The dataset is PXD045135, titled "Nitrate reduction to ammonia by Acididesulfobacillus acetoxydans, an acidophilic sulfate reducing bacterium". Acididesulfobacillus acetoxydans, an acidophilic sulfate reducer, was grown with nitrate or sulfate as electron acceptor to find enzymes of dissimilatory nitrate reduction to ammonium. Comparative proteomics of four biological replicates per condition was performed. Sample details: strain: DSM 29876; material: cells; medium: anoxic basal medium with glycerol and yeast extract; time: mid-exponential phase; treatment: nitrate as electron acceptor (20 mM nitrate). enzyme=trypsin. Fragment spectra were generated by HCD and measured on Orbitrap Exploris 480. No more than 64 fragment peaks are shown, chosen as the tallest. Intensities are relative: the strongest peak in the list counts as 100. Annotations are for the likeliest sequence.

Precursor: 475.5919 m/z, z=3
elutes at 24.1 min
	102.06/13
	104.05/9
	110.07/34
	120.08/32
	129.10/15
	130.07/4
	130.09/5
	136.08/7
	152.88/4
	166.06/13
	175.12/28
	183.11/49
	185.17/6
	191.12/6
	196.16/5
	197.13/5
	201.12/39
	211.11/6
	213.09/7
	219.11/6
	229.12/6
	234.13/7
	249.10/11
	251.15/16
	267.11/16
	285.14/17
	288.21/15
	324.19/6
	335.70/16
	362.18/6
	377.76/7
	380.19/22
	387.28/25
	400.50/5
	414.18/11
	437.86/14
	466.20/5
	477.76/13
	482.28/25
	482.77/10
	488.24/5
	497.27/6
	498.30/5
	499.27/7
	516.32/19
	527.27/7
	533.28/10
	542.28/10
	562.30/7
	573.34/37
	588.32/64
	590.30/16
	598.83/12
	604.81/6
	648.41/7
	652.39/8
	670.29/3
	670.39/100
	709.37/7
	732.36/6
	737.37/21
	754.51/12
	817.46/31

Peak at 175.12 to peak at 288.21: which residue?
Peak-to-peak difference 113.09; matches leucine or isoleucine (L/I), residue mass 113.08.

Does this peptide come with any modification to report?
No reportable modification.

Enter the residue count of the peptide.
Residues: 12.

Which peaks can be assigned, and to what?
m/z 175.12: y1 +R
m/z 288.21: y2 +L
m/z 387.28: y3 +V
m/z 516.32: y4 +E
m/z 573.34: y5 +G
m/z 670.39: y6 +P
m/z 335.70: y6^2
m/z 817.46: y7 +F
m/z 477.76: y8^2 +H
m/z 542.28: y9^2 +E
m/z 598.83: y10^2 +L
m/z 229.12: b2 +EV
m/z 498.30: y4-H2O
m/z 652.39: y6-H2O
m/z 533.28: y9-H2O^2
m/z 211.11: b2-H2O
m/z 324.19: b3-H2O
m/z 590.30: b5-H2O
m/z 737.37: b6-H2O
m/z 102.06: a1
m/z 201.12: a2
m/z 249.10: EH-H2O internal
m/z 267.11: EH internal
m/z 285.14: HF internal
m/z 362.18: LEH-H2O internal
m/z 380.19: LEH internal
m/z 414.18: EHF internal
m/z 527.27: LEHF internal
m/z 110.07: Imm-H
m/z 120.08: Imm-F

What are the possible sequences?
1) EVLEHFPGEVLR	99%

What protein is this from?
Cysteine--tRNA ligase (cysS, A0A8S0WEF5), residues 255 to 266.

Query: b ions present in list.
b2.